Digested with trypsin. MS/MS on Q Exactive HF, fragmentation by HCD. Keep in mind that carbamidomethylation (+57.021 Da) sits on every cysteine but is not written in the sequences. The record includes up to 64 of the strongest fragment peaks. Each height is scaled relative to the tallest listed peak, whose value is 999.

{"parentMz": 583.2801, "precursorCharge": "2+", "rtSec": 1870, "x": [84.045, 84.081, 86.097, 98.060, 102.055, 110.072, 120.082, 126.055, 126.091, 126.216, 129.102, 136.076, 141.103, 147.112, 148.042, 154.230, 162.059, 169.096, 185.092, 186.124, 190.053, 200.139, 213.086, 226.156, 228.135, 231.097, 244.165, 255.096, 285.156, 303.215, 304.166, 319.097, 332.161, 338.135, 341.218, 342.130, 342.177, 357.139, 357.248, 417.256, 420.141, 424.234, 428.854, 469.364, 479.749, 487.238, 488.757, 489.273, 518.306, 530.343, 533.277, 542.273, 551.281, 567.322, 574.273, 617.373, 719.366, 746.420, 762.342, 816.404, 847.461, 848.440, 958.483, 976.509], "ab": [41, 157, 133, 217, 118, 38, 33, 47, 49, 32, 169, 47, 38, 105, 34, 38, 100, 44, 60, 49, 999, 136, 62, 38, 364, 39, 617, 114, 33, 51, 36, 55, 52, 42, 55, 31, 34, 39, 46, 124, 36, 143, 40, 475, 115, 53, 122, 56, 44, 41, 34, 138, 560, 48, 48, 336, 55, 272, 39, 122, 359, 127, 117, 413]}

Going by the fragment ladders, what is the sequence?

For the precursor at m/z 583.2801 in charge state 2+, the neutral mass is 1164.546 Da.

The y ladder begins at 19.018 (water plus a proton) and is read from the C-terminus:
y1 147.112: +128.094 = K
y2 303.215: +156.103 = R
y3 417.256: +114.041 = N
y4 530.343: +113.087 = L/I
y5 617.373: +87.030 = S
y6 746.420: +129.047 = E
y7 847.461: +101.041 = T
y8 976.509: +129.048 = E
From the last y ion up to MH+: 189.04 = M(+15.99) with the terminal +42.01

Here is the b series, read from the N-terminus and starting from a proton (1.007):
b1 190.053: +189.046 = M(+15.99) with the terminal +42.01
b2 319.097: +129.044 = E
b3 420.141: +101.044 = T

The matched peptide is [Acetyl]-M[Oxidation]ETESLNRK, calculated mass 1164.544 Da. The ladders do not distinguish L from I.

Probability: 99%
Assignments:
190.05	b1
551.28	precursor-CH4SO++
976.51	y8
228.14	int LN
847.46	y7
617.37	y5
746.42	y6
129.10	y1-H2O
84.08	imm(K-NH3)
424.23	y7++
200.14	int LN-CO
86.10	imm(L/I)
417.26	y3
488.76	y8++
102.06	imm(E)
958.48	y8-H2O
479.75	y8-H2O++
255.10	b2-CH4SO
147.11	y1
162.06	a1
213.09	int ET-H2O
319.10	b2
303.22	y2
574.27	precursor-H2O++
530.34	y4
84.05	imm(E-H2O)
231.10	int ET
420.14	b3